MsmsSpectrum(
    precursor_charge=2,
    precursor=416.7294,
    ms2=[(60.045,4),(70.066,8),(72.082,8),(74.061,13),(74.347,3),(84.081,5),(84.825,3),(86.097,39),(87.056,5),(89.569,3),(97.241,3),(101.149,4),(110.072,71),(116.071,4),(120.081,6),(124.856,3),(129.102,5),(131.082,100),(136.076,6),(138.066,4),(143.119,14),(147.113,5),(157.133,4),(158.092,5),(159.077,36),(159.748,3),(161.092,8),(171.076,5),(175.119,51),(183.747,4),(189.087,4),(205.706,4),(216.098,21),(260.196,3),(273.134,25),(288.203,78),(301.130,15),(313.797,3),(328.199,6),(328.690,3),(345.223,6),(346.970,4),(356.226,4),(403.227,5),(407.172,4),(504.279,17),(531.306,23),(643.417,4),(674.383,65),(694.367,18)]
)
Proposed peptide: SAGLTDLR (0.98)
Modified residues: none | Monoisotopic mass: 831.4450 Da | Mass error: -0.9 ppm | Matched intensity: 59% | Residues the ladder does not order: S1-A2
Peak assignments:
ion	m/z
a1	60.045
imm. T	74.061
imm. L/I	86.097
a2	131.082
y1-NH3	158.092
b2	159.077
y1	175.119
b3	216.098
y2	288.203
y6-H2O++	328.690
y3	403.227
y4	504.279
y6	674.383

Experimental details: Material from Verticillium dahliae JR2 was analysed. Recorded for this sample: strain: JR2; material: mycelium; medium: potato dextrose medium; time: 72 h growth; extract: GFP-Trap affinity pull-down. Digestion was done with trypsin. Tandem mass spectra were obtained on Q Exactive HF. Where isotope peaks gave a fragment's charge, it was converted to its singly charged m/z.